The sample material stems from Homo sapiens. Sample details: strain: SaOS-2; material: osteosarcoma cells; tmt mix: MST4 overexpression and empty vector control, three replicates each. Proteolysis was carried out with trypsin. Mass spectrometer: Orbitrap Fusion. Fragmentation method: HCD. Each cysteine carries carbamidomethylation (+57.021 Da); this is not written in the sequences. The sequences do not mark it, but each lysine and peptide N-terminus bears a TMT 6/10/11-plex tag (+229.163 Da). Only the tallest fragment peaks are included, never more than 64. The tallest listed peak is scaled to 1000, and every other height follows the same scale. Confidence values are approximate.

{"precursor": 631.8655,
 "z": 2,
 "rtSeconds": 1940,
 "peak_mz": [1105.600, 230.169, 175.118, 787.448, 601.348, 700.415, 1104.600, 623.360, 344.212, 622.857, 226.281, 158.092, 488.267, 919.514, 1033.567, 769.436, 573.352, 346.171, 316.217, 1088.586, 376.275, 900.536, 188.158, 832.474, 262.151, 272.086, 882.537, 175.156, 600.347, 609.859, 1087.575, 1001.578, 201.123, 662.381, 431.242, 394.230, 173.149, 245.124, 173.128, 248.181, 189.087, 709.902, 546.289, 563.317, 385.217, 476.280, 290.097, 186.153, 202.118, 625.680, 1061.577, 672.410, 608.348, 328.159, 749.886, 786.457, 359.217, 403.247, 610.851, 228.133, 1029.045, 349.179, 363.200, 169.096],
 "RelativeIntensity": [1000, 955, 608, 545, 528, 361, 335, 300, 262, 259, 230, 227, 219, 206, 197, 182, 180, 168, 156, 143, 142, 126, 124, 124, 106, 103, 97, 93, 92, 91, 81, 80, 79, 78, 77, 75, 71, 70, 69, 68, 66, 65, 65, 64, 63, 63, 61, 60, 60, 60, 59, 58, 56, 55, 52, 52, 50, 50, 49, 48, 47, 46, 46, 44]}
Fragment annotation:
  158.092 y1-NH3
  173.128 internal SI-CO
  175.118 y1
  189.087 internal TS
  201.123 internal SI
  230.169 whole tag
  245.124 y2-NH3
  262.151 y2
  316.217 a1
  344.212 b1
  346.171 y3-NH3
  363.200 y3
  403.247 a2
  431.242 b2
  476.280 y4
  488.267 b3
  546.289 y5-NH3
  563.317 y5
  573.352 a4
  601.348 b4
  622.857 precursor-H2O 2+
  623.360 precursor-NH3 2+
  662.381 y6
  700.415 b5
  769.436 b6-H2O
  787.448 b6
  832.474 y8
  900.536 b7
  919.514 y9
  1001.578 b8
Proposed sequence: NSGLVSITSR, confident
Modifications: only the fixed ones | Chemical formula: C50[13C]4H96N15[15N]O18 | Precursor mass error: -2.3 ppm | Backbone bonds with an ion: 9 of 9 | Protein match: Nuclear pore complex protein Nup133 (NUP133, Q8WUM0) | Location: 467-476 | Organism: Homo sapiens